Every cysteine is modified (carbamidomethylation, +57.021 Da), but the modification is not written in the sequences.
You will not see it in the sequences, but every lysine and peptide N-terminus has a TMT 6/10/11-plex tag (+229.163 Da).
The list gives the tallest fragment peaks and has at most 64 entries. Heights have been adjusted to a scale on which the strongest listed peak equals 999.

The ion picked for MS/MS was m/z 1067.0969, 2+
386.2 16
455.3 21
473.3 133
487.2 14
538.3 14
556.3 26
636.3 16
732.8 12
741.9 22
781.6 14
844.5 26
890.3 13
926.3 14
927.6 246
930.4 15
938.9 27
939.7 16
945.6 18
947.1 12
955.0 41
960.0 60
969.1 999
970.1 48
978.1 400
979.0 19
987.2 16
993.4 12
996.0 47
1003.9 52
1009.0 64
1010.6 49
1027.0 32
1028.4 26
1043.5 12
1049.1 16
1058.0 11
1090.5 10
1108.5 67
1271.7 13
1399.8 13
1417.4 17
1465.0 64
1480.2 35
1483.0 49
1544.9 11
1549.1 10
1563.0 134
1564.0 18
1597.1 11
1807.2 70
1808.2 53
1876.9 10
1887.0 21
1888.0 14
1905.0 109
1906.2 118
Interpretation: QEKT[+79.9663]PKT[+79.9663]PK
How sure: high
Modifications: phosphorylation on T4 and phosphorylation on T7; Precursor mass error: -1.2 ppm; Matched intensity: 21%; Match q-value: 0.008; Protein: Nucleophosmin (NPM1, P06748); Protein positions: 231-239; Observed mass: 2132.179 Da
Labelled peaks: y2-18 at 455.3 | y2 at 473.3 | y3-98 at 556.3 | b3 at 844.5 | b4-98 at 927.6 | y5-98 at 1010.6 | y5 at 1108.5 | y7-98 at 1549.1 | b7-98 at 1563.0 | b7-98 13C at 1564.0

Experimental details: organism=Homo sapiens. Sample details: strain: HEK293T; material: cells; extract: phosphopeptide enrichment (Fe-NTA); fraction: 6. Peptides were generated by digestion with trypsin. Instrument: Orbitrap Fusion Lumos; fragmentation: CID. The fragment scans are low resolution (about ±0.5 m/z).